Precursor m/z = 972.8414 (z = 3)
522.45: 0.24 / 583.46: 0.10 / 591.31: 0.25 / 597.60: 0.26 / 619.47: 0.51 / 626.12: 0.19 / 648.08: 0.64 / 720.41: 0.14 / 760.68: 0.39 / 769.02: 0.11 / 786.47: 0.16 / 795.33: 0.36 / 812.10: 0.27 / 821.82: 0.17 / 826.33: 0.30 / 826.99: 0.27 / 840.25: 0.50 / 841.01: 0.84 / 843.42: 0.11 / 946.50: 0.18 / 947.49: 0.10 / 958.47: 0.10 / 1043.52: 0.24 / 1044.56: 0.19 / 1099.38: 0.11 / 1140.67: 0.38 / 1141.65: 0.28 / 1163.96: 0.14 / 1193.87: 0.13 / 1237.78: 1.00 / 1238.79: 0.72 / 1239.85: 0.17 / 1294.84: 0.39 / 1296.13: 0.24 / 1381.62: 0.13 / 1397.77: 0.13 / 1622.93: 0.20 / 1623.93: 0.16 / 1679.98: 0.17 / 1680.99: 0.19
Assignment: (tmt)-AAGK(tmt)PFYTPQC(cam)PPPPEEPFATR
Conf.: 0.90
Other contenders: none found
Modified residues: a TMT 6/10/11-plex tag on the N-terminus, a TMT 6/10/11-plex tag on K4 and carbamidomethylation on C11
Molecular formula: C129[13C]8H204N30[15N]2O36S
Calculated mass: 2915.5046 Da
Precursor error: -0.8 ppm
Share of listed intensity explained: 72%
Bond coverage: 10 of 21
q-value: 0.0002
From protein: Leucine-rich repeat-containing protein 16 (PAPYR_6474, A0ABQ8UF81)
Neutral mass: 2915.502 Da
Labelled peaks: 522.45 y9^2+; 591.31 y5; 597.60 b7^2+; 619.47 y11^2+; 648.08 b8^2+; 720.41 y6; 760.68 b10^2+; 786.47 b4; 812.10 y14^2+; 840.25 b11^2+; 946.50 y8; 947.49 y8 iso1; 1043.52 y9; 1044.56 y9 iso1; 1099.38 b16^2+; 1140.67 y10; 1141.65 y10 iso1; 1163.96 b17^2+; 1193.87 b7; 1237.78 y11; 1238.79 y11 iso1; 1294.84 b8; 1397.77 y12; 1622.93 y14; 1623.93 y14 iso1; 1679.98 b11; 1680.99 b11 iso1

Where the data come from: The biological material was derived from Paratrimastix pyriformis. Conditions of this sample: material: cells; tmt channels: differential centrifugation subcellular fractions (LOPIT). Protein cleavage by trypsin. Measured on Orbitrap Fusion (CID). Low-resolution MS/MS; allow 0.5 m/z on fragment masses.